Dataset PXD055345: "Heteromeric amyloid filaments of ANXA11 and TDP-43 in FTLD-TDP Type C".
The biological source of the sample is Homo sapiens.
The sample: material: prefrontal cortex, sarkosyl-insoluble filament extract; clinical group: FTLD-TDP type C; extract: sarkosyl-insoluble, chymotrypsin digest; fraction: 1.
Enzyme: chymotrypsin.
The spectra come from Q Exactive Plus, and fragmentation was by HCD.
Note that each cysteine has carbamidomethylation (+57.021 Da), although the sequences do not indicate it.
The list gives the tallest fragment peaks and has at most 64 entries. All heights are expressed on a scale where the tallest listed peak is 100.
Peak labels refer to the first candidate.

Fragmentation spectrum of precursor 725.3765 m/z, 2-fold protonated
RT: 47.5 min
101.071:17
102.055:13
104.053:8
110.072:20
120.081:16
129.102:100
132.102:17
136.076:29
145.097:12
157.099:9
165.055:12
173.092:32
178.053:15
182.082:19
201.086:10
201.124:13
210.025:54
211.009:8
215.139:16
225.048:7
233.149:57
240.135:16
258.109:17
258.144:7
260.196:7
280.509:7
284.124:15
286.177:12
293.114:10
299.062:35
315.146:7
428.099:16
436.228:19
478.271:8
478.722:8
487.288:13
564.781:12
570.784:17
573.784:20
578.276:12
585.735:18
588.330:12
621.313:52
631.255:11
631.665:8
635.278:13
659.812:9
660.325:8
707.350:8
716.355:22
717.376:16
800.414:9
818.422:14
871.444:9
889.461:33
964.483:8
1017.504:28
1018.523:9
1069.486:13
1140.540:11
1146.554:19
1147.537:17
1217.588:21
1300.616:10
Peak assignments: 101.071 (imm. Q), 102.055 (imm. E), 132.102 (y1), 215.139 (y2-H2O), 233.149 (y2), 286.177 (y3-H2O), 436.228 (b9-H2O++), 487.288 (b5), 564.781 (b11-H2O++), 573.784 (b11++), 588.330 (b6), 717.376 (b7), 800.414 (b8-H2O), 818.422 (b8), 871.444 (b9-H2O), 889.461 (b9), 1146.554 (b11), 1217.588 (b12)
Sequence: KSISATETAQEATL
Estimated probability: 99%
Modifications: none
Elemental formula: C60H104N16O25
Precursor mass error: +1.8 ppm
Matched intensity: 30%
Protein's organism: Homo sapiens
Order not shown by the fragments: K1-A5, Q10-E11